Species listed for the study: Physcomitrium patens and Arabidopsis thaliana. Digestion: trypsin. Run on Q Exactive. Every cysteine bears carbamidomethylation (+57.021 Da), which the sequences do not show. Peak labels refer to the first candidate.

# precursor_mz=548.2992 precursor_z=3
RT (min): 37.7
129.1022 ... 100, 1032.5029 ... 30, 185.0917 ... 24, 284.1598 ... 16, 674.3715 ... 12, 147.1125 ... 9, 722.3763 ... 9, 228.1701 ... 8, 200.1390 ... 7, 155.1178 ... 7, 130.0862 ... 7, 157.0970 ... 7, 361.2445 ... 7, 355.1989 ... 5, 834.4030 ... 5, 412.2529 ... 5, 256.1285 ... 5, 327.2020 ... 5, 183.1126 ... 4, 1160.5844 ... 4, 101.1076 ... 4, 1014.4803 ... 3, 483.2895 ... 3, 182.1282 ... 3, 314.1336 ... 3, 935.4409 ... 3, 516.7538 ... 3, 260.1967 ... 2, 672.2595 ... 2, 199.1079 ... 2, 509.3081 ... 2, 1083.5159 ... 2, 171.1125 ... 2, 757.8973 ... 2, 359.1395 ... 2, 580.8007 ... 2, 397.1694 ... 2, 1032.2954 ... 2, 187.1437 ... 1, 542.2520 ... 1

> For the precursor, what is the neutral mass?
That works out to 1641.876 Da: (m/z − 1.00728) × 3.

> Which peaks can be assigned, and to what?
147.1125: y1
260.1967: y2
361.2445: y3
674.3715: y6
834.4030: y7
935.4409: y8
1032.5029: y9
516.7538: y9++
580.8007: y10++
722.3763: y13++
757.8973: y14++
200.1390: b2
157.0970: b3++
483.2895: b5
129.1022: y1-H2O
130.0862: y1-NH3
182.1282: b2-H2O
183.1126: b2-NH3
101.1076: a1
256.1285: AP[Oxidation]A internal
284.1598: P[Oxidation]AV internal
314.1336: PTD internal
327.2020: KPT internal
355.1989: AP[Oxidation]AV internal
359.1395: PTC internal
412.2529: P[Oxidation]AVK internal
509.3081: P[Oxidation]AVKP internal
672.2595: PTCPTD internal

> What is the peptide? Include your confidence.
1) KAP[Oxidation]AVKPTCPTDTLK, 85%

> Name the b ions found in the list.
b2, b3 and b5.

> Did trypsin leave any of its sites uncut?
No cut occurred after K1, so the count is 1.

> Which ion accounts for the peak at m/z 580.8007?
m/z 580.8007: y10++, the last 10 residues (KPTCPTDTLK), charge 2+.

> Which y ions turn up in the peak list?
y1, y2, y3, y6, y7, y8, y9, y10, y13 and y14.